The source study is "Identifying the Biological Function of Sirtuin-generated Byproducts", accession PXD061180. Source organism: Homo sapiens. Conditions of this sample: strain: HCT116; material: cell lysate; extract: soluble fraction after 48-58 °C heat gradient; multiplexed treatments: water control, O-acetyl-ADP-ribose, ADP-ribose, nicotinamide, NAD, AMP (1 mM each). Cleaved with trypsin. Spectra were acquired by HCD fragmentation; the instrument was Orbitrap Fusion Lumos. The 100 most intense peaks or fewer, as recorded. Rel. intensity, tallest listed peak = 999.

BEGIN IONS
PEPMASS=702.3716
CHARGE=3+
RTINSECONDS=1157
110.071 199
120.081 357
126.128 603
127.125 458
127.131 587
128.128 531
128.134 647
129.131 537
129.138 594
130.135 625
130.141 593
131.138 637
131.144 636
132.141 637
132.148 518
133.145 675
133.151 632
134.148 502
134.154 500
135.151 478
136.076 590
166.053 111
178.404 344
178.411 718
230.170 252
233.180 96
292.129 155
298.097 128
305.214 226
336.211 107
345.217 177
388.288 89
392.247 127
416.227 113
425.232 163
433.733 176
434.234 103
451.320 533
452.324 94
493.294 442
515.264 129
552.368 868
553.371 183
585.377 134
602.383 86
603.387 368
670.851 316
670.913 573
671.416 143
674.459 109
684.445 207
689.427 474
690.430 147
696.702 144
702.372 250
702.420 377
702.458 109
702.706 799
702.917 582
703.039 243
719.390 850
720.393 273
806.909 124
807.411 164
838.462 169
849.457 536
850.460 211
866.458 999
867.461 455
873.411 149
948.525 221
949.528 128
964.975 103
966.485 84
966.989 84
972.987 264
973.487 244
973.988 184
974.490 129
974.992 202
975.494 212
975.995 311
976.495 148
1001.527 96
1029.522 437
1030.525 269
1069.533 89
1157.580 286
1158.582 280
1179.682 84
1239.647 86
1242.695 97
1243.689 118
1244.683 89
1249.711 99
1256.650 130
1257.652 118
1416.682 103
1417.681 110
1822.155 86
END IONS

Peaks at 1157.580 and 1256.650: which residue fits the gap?
Here the gap is 99.070, a match for valine (V) with its residue mass of 99.068.

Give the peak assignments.
451.32: y1 +K[TMTpro], 552.37: y2 +T, 689.43: y3 +H, 345.22: y3++, 849.46: y4 +C[Carbamidomethyl], 425.23: y4++, 948.53: y5 +V, 1239.65: y7 +YQ, 806.91: y10++ +PEF, 392.25: b1 +[TMTpro]-S, 493.29: b2 +T, 719.39: b4 +PE, 866.46: b5 +F, 1029.52: b6 +Y, 1157.58: b7 +Q, 1256.65: b8 +V, 1416.68: b9 +C[Carbamidomethyl], 671.42: y3-H2O, 336.21: y3-H2O++, 416.23: y4-H2O++, 838.46: a5, 1001.53: a6, 696.70: parent-NH3+++, 702.37: parent+++, 292.13: int(YQ), 298.10: int(C[Carbamidomethyl]H), 110.07: immonium H, 120.08: immonium F, 136.08: immonium Y, 305.21: intact tag, 126.13: reporter ion, 127.13: reporter ion, 127.13: reporter ion, 128.13: reporter ion, 128.13: reporter ion, 129.13: reporter ion, 129.14: reporter ion, 130.14: reporter ion, 130.14: reporter ion, 131.14: reporter ion, 131.14: reporter ion, 132.14: reporter ion, 132.15: reporter ion, 133.15: reporter ion, 133.15: reporter ion, 134.15: reporter ion, 134.15: reporter ion, 135.15: reporter ion, 452.32: y1 isotope, 553.37: y2 isotope, 690.43: y3 isotope, 720.39: b4 isotope, 807.41: y10++ isotope, 850.46: y4 isotope, 867.46: b5 isotope, 949.53: y5 isotope, 1030.53: b6 isotope, 1158.58: b7 isotope, 1257.65: b8 isotope, 1417.68: b9 isotope

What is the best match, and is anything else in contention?
[TMTpro]-STPEFYQVC[Carbamidomethyl]HTK[TMTpro] (prob. 0.99)

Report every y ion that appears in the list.
y1, y2, y3, y4, y5, y7 and y10.

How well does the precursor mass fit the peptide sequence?
The mass error is +1.0 ppm, as the calculated m/z is 702.3709.